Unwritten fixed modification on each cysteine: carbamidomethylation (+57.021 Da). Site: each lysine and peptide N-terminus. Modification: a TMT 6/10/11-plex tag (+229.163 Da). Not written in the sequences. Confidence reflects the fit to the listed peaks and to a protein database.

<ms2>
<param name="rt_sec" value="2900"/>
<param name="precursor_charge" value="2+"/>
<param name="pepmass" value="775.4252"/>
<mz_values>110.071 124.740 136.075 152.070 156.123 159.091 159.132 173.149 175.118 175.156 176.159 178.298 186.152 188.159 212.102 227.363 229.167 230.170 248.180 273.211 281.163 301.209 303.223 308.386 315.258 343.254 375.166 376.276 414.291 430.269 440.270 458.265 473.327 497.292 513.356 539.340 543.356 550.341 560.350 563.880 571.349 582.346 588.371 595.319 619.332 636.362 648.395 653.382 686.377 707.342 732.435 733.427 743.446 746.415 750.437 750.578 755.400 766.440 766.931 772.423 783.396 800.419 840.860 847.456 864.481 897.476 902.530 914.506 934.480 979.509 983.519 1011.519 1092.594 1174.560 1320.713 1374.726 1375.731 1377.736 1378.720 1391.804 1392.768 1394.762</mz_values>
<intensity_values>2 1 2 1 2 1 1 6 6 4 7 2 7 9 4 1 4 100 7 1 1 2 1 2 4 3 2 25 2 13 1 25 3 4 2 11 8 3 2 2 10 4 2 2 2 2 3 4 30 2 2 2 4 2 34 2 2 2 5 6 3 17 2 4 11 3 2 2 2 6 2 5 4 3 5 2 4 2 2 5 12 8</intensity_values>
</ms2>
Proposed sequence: PMIDNPNYK (prob. 0.99)
Theoretical neutral mass: 1548.8376 Da
Precursor mass error: -1.1 ppm
Intensity explained: 65%
From protein: Calnexin (Canx, P35564)
Protein's organism: Mus musculus
Observed mass: 1548.836 Da
Assignments:
136.08 imm(Y)
212.10 NP internal
230.17 intact tag
375.17 PNY internal
376.28 y1
430.27 a2
458.27 b2
539.34 y2
543.36 a3
571.35 b3
636.36 y3-NH3
653.38 y3
686.38 b4
750.44 y4
772.42 a5
783.40 b5-NH3
800.42 b5
847.46 y5-NH3
864.48 y5
897.48 b6
979.51 y6
983.52 a7
1011.52 b7
1092.59 y7

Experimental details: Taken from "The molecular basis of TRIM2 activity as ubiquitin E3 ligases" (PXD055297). Species in the dataset: Homo sapiens and Mus musculus. Sample details: method: TMT isobaric labelling, high pH reversed-phase fractionation, nanoLC-MS/MS DDA; fraction: fraction 3. Peptides were produced with trypsin as the protease. Fragmentation method: HCD.